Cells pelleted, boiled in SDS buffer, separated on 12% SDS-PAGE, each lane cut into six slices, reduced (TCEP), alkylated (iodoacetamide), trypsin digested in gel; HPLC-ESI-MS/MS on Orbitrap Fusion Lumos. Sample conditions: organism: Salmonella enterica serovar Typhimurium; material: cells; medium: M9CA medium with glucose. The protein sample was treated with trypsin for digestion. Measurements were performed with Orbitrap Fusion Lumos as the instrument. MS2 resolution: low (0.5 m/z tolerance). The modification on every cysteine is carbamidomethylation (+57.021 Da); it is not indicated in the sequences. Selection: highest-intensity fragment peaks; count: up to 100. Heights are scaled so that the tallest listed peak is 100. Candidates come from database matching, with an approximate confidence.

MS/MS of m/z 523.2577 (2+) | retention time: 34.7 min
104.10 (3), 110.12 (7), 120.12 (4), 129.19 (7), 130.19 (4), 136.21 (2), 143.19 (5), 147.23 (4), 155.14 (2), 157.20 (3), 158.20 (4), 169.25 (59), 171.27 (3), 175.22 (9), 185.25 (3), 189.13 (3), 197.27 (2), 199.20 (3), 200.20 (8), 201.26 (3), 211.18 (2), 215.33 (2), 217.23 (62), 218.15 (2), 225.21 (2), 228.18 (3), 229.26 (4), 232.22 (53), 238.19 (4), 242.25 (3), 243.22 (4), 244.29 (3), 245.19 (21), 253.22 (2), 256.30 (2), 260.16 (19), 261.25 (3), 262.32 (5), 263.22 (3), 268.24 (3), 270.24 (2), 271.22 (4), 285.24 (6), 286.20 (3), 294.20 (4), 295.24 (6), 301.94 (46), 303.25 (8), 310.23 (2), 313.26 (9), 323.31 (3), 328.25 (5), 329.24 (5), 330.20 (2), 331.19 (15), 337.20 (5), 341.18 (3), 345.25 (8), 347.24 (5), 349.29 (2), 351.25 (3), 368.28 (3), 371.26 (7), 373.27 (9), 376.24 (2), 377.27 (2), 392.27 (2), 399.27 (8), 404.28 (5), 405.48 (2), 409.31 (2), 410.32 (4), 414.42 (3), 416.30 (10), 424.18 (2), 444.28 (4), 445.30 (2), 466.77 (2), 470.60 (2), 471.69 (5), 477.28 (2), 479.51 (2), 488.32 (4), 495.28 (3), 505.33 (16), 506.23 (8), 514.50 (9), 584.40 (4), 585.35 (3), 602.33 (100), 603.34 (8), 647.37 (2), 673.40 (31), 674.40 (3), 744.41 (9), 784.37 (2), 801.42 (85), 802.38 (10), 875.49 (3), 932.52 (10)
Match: LMGAAPTGN[+0.9840]GR
ID confidence: 99%
Modified residues: deamidation on N9; Elemental formula: C42H72N14O15S; Mass error: -1.3 ppm; Cleavages seen: 10 of 10; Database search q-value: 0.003; Precursor neutral mass: 1044.501 Da; Stretches of unproven order: none
Peak assignments: {"104.10": "immonium M", "157.20": "y1-H2O", "158.20": "y1-NH3", "175.22": "y1", "217.23": "a2", "232.22": "y2", "245.19": "b2", "301.94": "y6²⁺", "329.24": "y3-H2O", "345.25": "a4", "347.24": "y3", "373.27": "b4", "404.28": "y4", "416.30": "a5", "444.28": "b5", "488.32": "y5-NH3", "505.33": "y5", "514.50": "precursor-H2O²⁺", "584.40": "y6-H2O", "602.33": "y6", "603.34": "y6 iso1", "673.40": "y7", "674.40": "y7 iso1", "744.41": "y8", "801.42": "y9", "802.38": "y9 iso1", "932.52": "y10"}